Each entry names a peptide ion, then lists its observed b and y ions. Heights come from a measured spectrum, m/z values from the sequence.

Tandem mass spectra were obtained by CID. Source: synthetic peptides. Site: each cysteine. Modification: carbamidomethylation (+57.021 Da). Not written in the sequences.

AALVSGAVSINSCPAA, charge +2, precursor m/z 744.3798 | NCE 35
256.166	4	b3
258.145	11	y3
355.234	6	b4
418.175	4	y4
442.266	3	b5
499.287	2	b6
505.208	5	y5
570.325	19	b7
619.250	48	y6
669.393	91	b8
732.334	14	y7
756.425	6	b9
819.367	100	y8
869.509	22	b10
918.435	19	y9
983.552	10	b11
989.472	2	y10
1046.494	6	y11
1070.584	11	b12
1133.526	18	y12
1230.615	32	b13
1232.594	5	y13
1327.667	1	b14
1345.678	1	y14
1398.705	1	b15

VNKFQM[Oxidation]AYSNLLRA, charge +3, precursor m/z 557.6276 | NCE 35
180.124	1	y3²⁺
214.119	8	b2
245.145	1	b4²⁺
246.156	8	y2
309.174	1	b5²⁺
337.203	5	y6²⁺
342.214	11	b3
359.240	46	y3
418.210	9	b7²⁺
418.735	13	y7²⁺
454.253	7	y8²⁺
472.324	30	y4
489.282	6	b4
499.742	58	b8²⁺
527.771	40	y9²⁺
543.258	32	b9²⁺
586.367	32	y5
591.800	4	y10²⁺
600.279	10	b10²⁺
617.341	10	b5
656.821	32	b11²⁺
665.335	11	y11²⁺
673.399	100	y6
713.363	16	b12²⁺
729.382	53	y12²⁺
764.376	5	b6
786.404	45	y13²⁺
791.414	13	b13²⁺
835.413	11	b7
836.462	30	y7
907.500	9	y8
998.476	5	b8
1054.535	1	y9
1085.508	1	b9
1182.594	1	y10
1199.551	1	b10
1312.635	1	b11

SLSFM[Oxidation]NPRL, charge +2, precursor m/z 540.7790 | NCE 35
201.123	14	b2
288.155	8	b3
288.203	8	y2
323.671	2	y5²⁺
385.256	19	y3
397.205	5	y6²⁺
435.224	1	b4
440.721	100	y7²⁺
475.232	25	b8²⁺
497.263	6	y8²⁺
499.299	21	y4
582.259	5	b5
646.334	21	y5
696.302	5	b6
793.355	16	b7
793.403	16	y6
880.435	60	y7
949.456	2	b8

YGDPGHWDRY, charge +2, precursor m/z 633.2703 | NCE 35
182.081	1	y1
221.092	1	b2
314.130	1	b6²⁺
336.119	8	b3
338.182	7	y2
388.677	18	y5²⁺
407.169	1	b7²⁺
417.188	3	y6²⁺
433.172	1	b4
453.209	5	y3
465.714	100	y7²⁺
490.193	1	b5
523.228	5	y8²⁺
542.733	5	b9²⁺
551.739	9	y9²⁺
627.252	1	b6
639.289	11	y4
776.347	5	y5
813.331	2	b7
833.369	4	y6
928.358	3	b8
930.422	17	y7
1045.449	1	y8
1084.459	1	b9
1102.470	1	y9

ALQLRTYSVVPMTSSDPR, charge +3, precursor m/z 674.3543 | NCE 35
194.103	1	y3²⁺
272.172	26	y2
281.135	1	y5²⁺
313.187	5	b3
342.214	4	b6²⁺
387.199	7	y3
397.179	12	y7²⁺
426.271	7	b4
445.705	55	y8²⁺
467.261	3	b8²⁺
474.231	12	y4
495.240	15	y9²⁺
516.795	47	b9²⁺
544.774	23	y10²⁺
561.263	30	y5
566.330	96	b10²⁺
582.372	15	b5
588.290	19	y11²⁺
662.310	70	y6
680.376	3	b12²⁺
683.420	2	b6
720.345	6	y13²⁺
730.900	14	b13²⁺
774.416	14	b14²⁺
793.351	4	y7
798.396	6	y14²⁺
846.483	22	b7
875.446	20	b16²⁺
890.404	100	y8
918.967	18	y16²⁺
923.972	3	b17²⁺
933.515	7	b8
975.509	5	y17²⁺
989.472	10	y9
1032.584	23	b9
1088.541	5	y10
1131.652	46	b10
1175.573	23	y11
1547.825	1	b14

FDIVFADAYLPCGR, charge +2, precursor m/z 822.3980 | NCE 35
232.140	1	y2
263.103	1	b2
376.187	3	b3
392.171	1	y3
418.708	1	y7²⁺
475.255	3	b4
476.221	1	y8²⁺
489.224	100	y4
511.740	1	y9²⁺
585.274	1	y10²⁺
602.308	32	y5
622.324	4	b5
634.808	1	y11²⁺
691.350	2	y12²⁺
693.361	6	b6
765.371	19	y6
808.388	5	b7
836.408	7	y7
879.425	8	b8
951.435	14	y8
1022.472	12	y9
1042.488	22	b9
1155.572	60	b10
1169.541	15	y10
1252.625	1	b11
1268.609	3	y11
1381.693	1	y12
1412.656	1	b12
1469.677	1	b13

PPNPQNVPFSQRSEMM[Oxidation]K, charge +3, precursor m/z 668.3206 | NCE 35
195.113	1	b2
213.098	1	y3²⁺
277.619	1	y4²⁺
294.148	3	y2
309.156	13	b3
321.135	1	y5²⁺
399.186	1	y6²⁺
406.208	1	b4
425.189	9	y3
463.215	2	y7²⁺
506.731	3	y8²⁺
534.267	5	b5
554.231	3	y4
580.265	2	y9²⁺
628.792	36	y10²⁺
641.263	39	y5
648.310	32	b6
678.326	4	y11²⁺
681.849	6	b12²⁺
725.365	4	b13²⁺
735.347	9	y12²⁺
747.378	24	b7
789.887	52	b14²⁺
797.364	2	y6
799.377	3	y13²⁺
844.431	1	b8
847.903	100	y14²⁺
855.407	26	b15²⁺
904.925	20	y15²⁺
925.423	2	y7
928.925	35	b16²⁺
953.451	17	y16²⁺
991.500	3	b9
1012.455	3	y8
1078.532	1	b10
1159.523	3	y9
1206.590	1	b11
1256.576	9	y10
1355.645	1	y11
1469.688	1	y12
1694.799	1	y14

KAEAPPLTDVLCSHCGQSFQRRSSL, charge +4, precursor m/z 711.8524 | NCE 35
200.139	1	b2
206.794	1	y5³⁺
219.134	1	y2
249.140	1	b5²⁺
249.480	1	y6³⁺
297.666	3	b6²⁺
298.503	1	y7³⁺
306.166	1	y3
327.514	1	y8³⁺
329.182	2	b3
354.208	1	b7²⁺
370.200	1	y9³⁺
389.207	1	y10³⁺
400.219	11	b4
404.732	1	b8²⁺
442.551	1	y11³⁺
447.251	1	y7²⁺
462.245	5	b9²⁺
462.267	5	y4
488.237	7	y12³⁺
497.272	8	b5
507.257	2	b14³⁺
511.779	4	b10²⁺
517.248	4	y13³⁺
554.797	2	y9²⁺
560.601	1	b15³⁺
568.322	3	b11²⁺
570.591	12	y14³⁺
579.608	2	b16³⁺
583.307	8	y10²⁺
594.325	1	b6
608.286	19	y15³⁺
618.368	5	y5
622.294	1	b17³⁺
641.309	15	y16³⁺
648.337	4	b12²⁺
651.305	1	b18³⁺
663.323	16	y11²⁺
679.651	14	y17³⁺
691.853	3	b13²⁺
700.328	3	b19³⁺
707.409	1	b7
713.334	1	y18³⁺
731.852	19	y12²⁺
743.014	1	b20³⁺
746.427	2	y6
751.028	2	y19³⁺
760.382	3	b14²⁺
775.368	37	y13²⁺
783.379	7	y20³⁺
795.048	2	b21³⁺
808.456	3	b8
840.398	10	b15²⁺
847.081	8	b22³⁺
855.383	100	y14²⁺
868.908	3	b16²⁺
882.423	8	y23³⁺
893.495	1	y7
905.103	4	b24³⁺
911.925	63	y15²⁺
923.483	24	b9
932.938	1	b17²⁺
961.460	18	y16²⁺
980.527	1	y8
1018.973	21	y17²⁺
1022.552	11	b10
1069.497	25	y18²⁺
1108.586	1	y9
1114.017	1	b20²⁺
1126.039	5	y19²⁺
1135.636	4	b11
1165.607	4	y10
1174.565	28	y20²⁺
1192.068	1	b21²⁺
1223.092	12	y21²⁺
1258.610	4	y22²⁺
1270.118	1	b22²⁺
1295.666	1	b12
1313.634	1	b23²⁺
1323.132	1	y23²⁺
1325.638	1	y11
1382.698	1	b13
1462.697	1	y12
1549.729	1	y13

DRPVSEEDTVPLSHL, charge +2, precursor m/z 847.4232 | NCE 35
269.161	8	y2
272.135	2	b2
356.193	10	y3
369.188	1	b3
407.190	3	b7²⁺
441.240	1	y8²⁺
468.257	2	b4
469.277	2	y4
515.228	1	b9²⁺
555.289	4	b5
564.762	1	b10²⁺
566.330	78	y5
570.283	1	y10²⁺
613.288	1	b11²⁺
613.799	1	y11²⁺
663.333	1	y12²⁺
665.398	4	y6
669.830	2	b12²⁺
684.331	5	b6
711.859	2	y13²⁺
713.346	2	b13²⁺
766.446	13	y7
781.876	35	b14²⁺
789.910	83	y14²⁺
813.374	10	b7
881.473	3	y8
928.401	23	b8
1010.515	3	y9
1029.448	9	b9
1128.517	100	b10
1139.558	1	y10
1225.570	2	b11
1226.590	2	y11
1325.658	1	y12
1338.654	18	b12
1422.711	6	y13
1425.686	17	b13
1562.745	1	b14

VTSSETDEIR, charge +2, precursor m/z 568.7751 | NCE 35
175.119	2	y1
201.123	16	b2
288.155	9	b3
288.203	9	y2
375.187	2	b4
381.685	1	y6²⁺
417.246	5	y3
468.717	14	y8²⁺
504.230	8	b5
519.241	15	y9²⁺
532.273	10	y4
605.278	2	b6
633.320	32	y5
720.305	3	b7
762.363	15	y6
849.347	21	b8
849.395	21	y7
936.427	100	y8
962.431	6	b9
1037.475	5	y9

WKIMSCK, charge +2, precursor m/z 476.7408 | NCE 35
147.113	1	y1
263.112	1	y4²⁺
280.157	1	b4²⁺
307.143	2	y2
315.182	13	b2
319.654	1	y5²⁺
323.673	1	b5²⁺
383.701	7	y6²⁺
394.175	9	y3
403.688	1	b6²⁺
428.266	13	b3
525.216	24	y4
559.306	3	b4
638.300	100	y5
646.338	1	b5
766.395	8	y6
806.369	3	b6